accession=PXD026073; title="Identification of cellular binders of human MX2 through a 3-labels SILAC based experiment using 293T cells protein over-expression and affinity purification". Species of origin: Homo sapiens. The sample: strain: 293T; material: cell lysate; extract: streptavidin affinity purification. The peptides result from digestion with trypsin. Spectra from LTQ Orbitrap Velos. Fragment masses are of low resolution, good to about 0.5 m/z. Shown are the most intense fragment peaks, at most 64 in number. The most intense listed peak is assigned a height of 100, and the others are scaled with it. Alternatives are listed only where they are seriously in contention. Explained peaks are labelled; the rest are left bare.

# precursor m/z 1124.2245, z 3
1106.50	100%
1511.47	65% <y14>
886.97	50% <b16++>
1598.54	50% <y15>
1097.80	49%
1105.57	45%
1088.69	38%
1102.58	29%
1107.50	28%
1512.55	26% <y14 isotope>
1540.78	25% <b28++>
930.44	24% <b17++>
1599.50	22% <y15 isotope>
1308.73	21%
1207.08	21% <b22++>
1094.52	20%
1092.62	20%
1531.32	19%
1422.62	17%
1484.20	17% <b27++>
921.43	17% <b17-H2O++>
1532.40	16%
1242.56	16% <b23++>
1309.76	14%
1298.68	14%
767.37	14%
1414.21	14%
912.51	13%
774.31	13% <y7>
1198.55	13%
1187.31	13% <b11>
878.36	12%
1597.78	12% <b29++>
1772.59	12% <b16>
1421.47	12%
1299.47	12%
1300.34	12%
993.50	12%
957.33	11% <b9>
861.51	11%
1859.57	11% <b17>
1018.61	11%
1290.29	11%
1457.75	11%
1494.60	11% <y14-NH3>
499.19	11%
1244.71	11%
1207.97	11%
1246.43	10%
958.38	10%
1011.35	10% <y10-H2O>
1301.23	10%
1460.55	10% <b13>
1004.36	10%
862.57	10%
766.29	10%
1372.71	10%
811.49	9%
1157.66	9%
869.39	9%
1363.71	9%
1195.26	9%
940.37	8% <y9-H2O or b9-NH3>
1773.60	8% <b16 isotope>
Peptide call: QVQTSGGLWTEC[+57.0215]IAQLSPEQQAAIQELLNSA
Match confidence: 90%
PTMs: carbamidomethylation on C12 | Elemental formula: C144H232N40O51S | Theoretical neutral mass: 3369.6511 Da | Precursor mass error: +0.2 ppm | Bond coverage: 11 of 30 | Protein's organism: Homo sapiens | Observed mass: 3369.652 Da | Order not fixed by the main ion series: Q1-W9, T10-E11, C12-I13, A14-L16, P18-A22, Q25-L27, S30-A31